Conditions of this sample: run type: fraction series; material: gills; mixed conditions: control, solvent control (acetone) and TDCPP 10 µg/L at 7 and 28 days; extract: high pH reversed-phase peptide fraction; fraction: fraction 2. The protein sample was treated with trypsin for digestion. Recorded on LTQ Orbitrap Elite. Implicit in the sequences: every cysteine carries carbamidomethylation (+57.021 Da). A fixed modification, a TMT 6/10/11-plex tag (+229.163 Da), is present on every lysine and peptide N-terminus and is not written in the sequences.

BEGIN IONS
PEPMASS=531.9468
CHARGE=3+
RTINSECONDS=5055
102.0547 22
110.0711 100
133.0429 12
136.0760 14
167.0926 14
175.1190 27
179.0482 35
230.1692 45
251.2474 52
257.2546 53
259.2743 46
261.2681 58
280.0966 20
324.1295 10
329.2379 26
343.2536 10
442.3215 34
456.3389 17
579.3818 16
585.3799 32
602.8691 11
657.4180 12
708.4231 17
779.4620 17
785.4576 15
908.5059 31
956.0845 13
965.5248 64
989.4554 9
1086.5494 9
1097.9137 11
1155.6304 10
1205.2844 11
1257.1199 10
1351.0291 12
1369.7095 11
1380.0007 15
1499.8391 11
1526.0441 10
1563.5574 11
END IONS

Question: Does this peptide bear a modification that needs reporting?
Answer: No modification to report.

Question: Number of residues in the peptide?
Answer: 12 residues long.

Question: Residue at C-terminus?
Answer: Cysteine, C.

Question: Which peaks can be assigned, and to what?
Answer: 179.0482 -> y1+, 280.0966 -> y2+, 329.2379 -> b1+, 442.3215 -> b2+, 579.3818 -> b3+, 708.4231 -> b4+, 779.4620 -> b5+, 908.5059 -> b6+, 965.5248 -> b7+, 324.1295 -> internal EGH, 102.0547 -> imm(E), 110.0711 -> imm(H), 133.0429 -> imm(C(cam)), 230.1692 -> whole tag

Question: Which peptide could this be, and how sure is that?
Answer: VLHEAEGHIVTC (confidence 0.99)

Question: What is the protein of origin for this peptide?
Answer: Small nuclear ribonucleoprotein Sm D3 (MGAL_10B063693, A0A8B6HEZ7), residues 9 to 20 (shared; other genes: 1).